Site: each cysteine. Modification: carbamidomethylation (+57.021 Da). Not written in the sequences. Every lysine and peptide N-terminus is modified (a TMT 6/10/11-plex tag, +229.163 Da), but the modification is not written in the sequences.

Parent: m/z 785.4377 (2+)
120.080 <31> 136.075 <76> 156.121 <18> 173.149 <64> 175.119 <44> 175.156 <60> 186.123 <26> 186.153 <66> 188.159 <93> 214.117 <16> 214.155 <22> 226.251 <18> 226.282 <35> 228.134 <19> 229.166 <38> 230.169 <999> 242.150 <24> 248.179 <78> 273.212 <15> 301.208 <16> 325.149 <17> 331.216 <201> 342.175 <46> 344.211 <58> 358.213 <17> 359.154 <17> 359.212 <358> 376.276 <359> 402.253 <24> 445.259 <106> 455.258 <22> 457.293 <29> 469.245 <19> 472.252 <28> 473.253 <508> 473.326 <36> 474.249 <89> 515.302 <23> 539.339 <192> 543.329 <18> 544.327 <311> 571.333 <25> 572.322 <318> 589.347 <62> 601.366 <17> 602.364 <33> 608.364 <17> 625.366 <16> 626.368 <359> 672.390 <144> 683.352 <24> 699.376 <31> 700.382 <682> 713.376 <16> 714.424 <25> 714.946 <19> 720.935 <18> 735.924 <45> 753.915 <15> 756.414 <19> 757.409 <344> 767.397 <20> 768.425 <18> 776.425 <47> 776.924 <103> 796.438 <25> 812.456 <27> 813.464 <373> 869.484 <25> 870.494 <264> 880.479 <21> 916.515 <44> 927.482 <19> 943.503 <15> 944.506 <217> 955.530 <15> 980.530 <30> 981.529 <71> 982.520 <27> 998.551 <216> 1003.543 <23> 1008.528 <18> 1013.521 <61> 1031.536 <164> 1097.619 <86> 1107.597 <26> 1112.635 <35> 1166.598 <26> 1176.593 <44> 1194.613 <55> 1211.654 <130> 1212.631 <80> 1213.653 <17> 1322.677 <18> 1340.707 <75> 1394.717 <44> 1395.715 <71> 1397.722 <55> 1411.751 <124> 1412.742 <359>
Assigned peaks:
y1 376.276
y2 539.339
y3 626.368
y4 757.409
y5 870.494
y6 998.551
y7 1097.619
y8 1211.654
b1 359.212
b2 473.253
b3 572.322
b4 700.382
b5 813.464
b6 944.506
b7 1031.536
y3-H2O 608.364
y6-NH3 981.529
b4-NH3 683.352
b5-NH3 796.438
b6-NH3 927.482
b7-H2O 1013.521
b8-H2O 1176.593
a1 331.216
a2 445.259
a3 544.327
a4 672.390
a6 916.515
a7 1003.543
prec-H2O++ 776.425
prec-NH3++ 776.924
int(NV-CO) 186.123
int(NV) 214.117
int(QL-CO) 214.155
int(VQ) 228.134
int(QL) 242.150
int(NVQ) 342.175
int(NVQL) 455.258
imm. Y 136.075
whole tag 230.169
Likeliest peptide: ENVQLMSYK
Confidence: very high, 99%
Alternative assignments: none
PTMs: only the fixed ones; Error: -1.9 ppm; Explained intensity: 74%; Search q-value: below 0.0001; Observed mass: 1568.861 Da

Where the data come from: The sample under study is from Homo sapiens. Experimental condition: strain: SaOS-2; material: osteosarcoma cells; tmt mix: MST4 overexpression and empty vector control, three replicates each. Digestion: trypsin. Spectra were acquired by HCD fragmentation; the instrument was Orbitrap Fusion.